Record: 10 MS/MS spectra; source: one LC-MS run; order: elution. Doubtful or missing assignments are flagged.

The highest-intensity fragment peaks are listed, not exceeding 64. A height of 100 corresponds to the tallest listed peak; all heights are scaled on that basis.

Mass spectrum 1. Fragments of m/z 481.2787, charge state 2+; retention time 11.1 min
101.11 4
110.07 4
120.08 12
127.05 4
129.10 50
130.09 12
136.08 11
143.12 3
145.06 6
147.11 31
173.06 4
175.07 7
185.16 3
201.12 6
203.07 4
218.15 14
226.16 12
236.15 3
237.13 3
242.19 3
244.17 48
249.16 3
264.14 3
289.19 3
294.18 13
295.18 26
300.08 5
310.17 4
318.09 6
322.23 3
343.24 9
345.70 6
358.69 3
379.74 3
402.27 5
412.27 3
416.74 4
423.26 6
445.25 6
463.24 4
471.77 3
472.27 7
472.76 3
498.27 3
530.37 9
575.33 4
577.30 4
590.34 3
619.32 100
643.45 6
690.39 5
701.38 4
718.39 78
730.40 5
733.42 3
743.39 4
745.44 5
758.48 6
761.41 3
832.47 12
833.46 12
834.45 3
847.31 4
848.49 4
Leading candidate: DSDIKLAAK at M+1
Match confidence: high
Identified fragments:
mz,ion
101.11,imm K
129.10,y1-H2O
130.09,y1-NH3
147.11,y1
175.07,a2
201.12,y2-NH3
203.07,b2
218.15,y2
289.19,y3
300.08,b3-H2O
318.09,b3
322.23,y6^2+
379.74,y7^2+
402.27,y4
423.26,y8^2+
471.77,precursor-H2O^2+
472.27,precursor-H2O^2+ 13C
530.37,y5
643.45,y6
758.48,y7

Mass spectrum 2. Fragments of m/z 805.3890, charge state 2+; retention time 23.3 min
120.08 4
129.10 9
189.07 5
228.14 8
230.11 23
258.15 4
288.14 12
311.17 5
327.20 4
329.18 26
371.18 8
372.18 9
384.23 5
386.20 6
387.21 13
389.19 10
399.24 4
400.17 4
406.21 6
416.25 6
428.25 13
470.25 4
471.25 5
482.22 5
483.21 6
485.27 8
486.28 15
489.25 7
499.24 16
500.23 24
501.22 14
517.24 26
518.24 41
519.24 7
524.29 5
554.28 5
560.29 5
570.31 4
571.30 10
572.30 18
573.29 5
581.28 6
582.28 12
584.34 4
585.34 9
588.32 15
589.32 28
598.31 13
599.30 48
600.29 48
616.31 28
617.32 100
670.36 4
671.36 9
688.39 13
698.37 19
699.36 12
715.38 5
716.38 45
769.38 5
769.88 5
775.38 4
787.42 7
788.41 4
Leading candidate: no confident match

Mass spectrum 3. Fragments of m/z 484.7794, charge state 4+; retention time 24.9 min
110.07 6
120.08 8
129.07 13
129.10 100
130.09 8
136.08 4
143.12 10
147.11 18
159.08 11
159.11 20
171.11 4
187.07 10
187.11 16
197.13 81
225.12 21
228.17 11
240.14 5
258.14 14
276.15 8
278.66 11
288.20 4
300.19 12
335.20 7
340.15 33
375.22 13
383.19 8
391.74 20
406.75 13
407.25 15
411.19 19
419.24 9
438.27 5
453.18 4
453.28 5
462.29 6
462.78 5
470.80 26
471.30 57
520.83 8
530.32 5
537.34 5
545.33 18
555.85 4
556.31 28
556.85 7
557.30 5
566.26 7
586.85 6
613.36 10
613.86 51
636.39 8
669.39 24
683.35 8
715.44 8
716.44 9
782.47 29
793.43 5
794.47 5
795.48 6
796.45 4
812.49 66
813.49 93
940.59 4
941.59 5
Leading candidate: HADELVVIIARDETVKK
Match confidence: high
Identified fragments:
mz,ion
110.07,imm H
129.10,y1-H2O
130.09,y1-NH3
147.11,y1
159.11,y4^3+
453.18,b4
530.32,y9^2+
566.26,b5
586.85,y10^2+
636.39,y11^2+
Probable co-eluting peptide: SVLLHMLR, charge 2, m/z 484.79; its peaks: b2 187.11, y2 288.20, b3 300.19, y3 419.24, y5 669.39, y6 782.47

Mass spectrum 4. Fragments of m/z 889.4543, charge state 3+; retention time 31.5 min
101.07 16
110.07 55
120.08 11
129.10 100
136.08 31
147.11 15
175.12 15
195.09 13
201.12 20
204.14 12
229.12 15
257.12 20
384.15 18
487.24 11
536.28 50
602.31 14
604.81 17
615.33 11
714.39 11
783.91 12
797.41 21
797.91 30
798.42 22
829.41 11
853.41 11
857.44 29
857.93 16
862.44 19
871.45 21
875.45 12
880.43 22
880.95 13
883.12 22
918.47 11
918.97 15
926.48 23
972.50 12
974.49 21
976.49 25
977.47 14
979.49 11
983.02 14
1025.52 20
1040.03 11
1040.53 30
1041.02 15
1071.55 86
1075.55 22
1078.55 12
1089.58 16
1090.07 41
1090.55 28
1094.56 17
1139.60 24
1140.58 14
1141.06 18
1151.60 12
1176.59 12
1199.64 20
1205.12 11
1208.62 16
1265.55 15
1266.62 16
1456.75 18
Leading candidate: KAGQM[+15.9949]VVDVTGGEGIHPPNLMVGGMR
Match confidence: low
Identified fragments:
mz,ion
101.07,imm Q
110.07,imm H
175.12,y1
257.12,int(AGQ)
536.28,y10^2+
604.81,y11^2+
853.41,y17-NH3^2+
926.48,b9-H2O
974.49,y9
1071.55,y10
1208.62,y11

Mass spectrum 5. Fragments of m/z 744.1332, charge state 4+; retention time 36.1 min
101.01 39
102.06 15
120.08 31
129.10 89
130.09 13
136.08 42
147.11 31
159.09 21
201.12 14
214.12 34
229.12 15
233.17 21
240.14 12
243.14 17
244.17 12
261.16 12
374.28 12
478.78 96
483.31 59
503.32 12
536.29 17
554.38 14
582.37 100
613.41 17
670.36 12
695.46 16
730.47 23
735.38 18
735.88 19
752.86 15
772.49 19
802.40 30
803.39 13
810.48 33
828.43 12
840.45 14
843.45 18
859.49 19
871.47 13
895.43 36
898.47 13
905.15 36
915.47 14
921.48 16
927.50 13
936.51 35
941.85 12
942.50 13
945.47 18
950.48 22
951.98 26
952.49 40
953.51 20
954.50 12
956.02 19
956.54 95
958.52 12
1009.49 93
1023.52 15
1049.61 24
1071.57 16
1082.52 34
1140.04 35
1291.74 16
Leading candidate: unknown

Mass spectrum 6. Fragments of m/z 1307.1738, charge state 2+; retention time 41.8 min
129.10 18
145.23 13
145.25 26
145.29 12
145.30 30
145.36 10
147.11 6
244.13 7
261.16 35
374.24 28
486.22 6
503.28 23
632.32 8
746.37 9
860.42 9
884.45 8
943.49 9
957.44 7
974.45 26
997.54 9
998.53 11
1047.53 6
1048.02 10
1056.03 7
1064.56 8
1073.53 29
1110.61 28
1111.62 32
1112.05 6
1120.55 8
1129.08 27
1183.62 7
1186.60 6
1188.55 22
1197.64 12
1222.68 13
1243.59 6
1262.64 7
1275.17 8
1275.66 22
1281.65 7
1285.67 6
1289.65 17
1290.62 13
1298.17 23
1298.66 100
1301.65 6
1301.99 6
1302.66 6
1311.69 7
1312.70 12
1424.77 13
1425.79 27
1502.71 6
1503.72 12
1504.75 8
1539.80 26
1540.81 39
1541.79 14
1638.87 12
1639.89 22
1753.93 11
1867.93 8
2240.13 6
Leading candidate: no confident match

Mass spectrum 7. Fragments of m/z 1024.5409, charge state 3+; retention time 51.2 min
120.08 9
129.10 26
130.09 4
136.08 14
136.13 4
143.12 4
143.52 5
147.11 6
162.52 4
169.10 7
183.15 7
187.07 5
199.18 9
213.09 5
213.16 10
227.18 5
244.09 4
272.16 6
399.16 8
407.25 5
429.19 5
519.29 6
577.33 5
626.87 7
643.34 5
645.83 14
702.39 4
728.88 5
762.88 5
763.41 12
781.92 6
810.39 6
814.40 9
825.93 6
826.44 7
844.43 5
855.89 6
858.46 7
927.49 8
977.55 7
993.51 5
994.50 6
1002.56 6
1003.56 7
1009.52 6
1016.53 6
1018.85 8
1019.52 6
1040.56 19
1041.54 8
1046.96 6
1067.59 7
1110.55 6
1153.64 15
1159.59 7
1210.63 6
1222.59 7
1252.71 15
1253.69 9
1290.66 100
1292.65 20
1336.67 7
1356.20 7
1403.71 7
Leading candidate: IIGDGK[+42.0106]VESVLVGEETIPAEMVIMSTGVR
Match confidence: high
Identified fragments:
mz,ion
143.12,imm K(ac)
169.10,int(PA)
187.07,int(GE)
199.18,a2
213.16,int(VL)
227.18,b2
519.29,y5
577.33,b11^2+
626.87,b12^2+
645.83,y12^2+
763.41,y7
825.93,b16-H2O^2+
826.44,b16-NH3^2+
993.51,y9
994.50,y9 13C
1016.53,y19^2+
1018.85,precursor-NH3^3+
1040.56,b10
1153.64,b11
1252.71,b12
1290.66,y12

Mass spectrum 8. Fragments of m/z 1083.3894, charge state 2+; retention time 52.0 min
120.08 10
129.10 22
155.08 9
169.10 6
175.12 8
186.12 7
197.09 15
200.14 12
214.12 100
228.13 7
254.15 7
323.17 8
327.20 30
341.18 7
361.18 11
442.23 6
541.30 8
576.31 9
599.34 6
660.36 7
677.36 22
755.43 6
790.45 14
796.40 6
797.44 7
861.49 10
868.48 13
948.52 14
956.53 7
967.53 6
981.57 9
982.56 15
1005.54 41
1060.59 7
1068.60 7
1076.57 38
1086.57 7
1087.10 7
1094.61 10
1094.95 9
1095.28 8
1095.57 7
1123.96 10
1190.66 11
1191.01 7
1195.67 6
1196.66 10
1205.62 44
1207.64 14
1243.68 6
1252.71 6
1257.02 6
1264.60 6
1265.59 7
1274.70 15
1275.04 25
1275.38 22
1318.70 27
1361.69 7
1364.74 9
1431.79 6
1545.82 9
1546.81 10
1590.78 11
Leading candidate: unknown

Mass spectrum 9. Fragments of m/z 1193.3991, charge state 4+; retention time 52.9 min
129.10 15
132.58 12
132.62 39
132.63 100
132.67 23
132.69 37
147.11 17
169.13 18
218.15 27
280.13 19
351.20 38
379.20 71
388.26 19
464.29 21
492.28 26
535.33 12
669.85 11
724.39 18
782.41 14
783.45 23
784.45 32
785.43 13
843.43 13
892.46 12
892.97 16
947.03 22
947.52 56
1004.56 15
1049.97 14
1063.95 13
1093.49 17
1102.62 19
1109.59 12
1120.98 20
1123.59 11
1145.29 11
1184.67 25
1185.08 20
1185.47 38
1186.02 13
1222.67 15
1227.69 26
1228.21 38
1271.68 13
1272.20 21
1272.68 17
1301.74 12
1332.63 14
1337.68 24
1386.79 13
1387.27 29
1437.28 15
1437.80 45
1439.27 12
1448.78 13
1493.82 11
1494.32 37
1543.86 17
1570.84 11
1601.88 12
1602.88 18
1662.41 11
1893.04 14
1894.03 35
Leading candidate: unidentified

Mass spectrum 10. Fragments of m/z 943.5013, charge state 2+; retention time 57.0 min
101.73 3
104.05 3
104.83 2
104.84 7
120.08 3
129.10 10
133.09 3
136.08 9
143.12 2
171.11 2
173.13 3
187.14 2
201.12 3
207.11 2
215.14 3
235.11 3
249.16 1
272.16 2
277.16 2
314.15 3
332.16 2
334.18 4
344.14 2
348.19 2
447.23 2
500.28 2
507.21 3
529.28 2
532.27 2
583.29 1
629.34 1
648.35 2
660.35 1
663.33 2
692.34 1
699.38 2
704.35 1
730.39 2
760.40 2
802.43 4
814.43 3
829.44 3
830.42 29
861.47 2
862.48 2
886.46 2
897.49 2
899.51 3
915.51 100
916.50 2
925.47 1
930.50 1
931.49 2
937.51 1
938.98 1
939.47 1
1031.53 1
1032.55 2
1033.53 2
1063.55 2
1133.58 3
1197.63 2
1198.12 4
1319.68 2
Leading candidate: none found

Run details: Species listed for the study: Nitratidesulfovibrio vulgaris str. Hildenborough and Methanococcus maripaludis S2. Stationary-phase cells pelleted, washed, sonicated in Tris; 100 µg protein reduced, alkylated and trypsin-digested by protein aggregation capture; peptides analysed by EASY nanoLC1000 with Orbitrap Exploris 480 MS/MS, label-free. Sample details: treatment: monoculture; material: whole cells; medium: CCMA medium, anaerobic, 37 °C; time: stationary phase. Protease: trypsin. Note that the data were acquired on Orbitrap Exploris 480 with HCD fragmentation.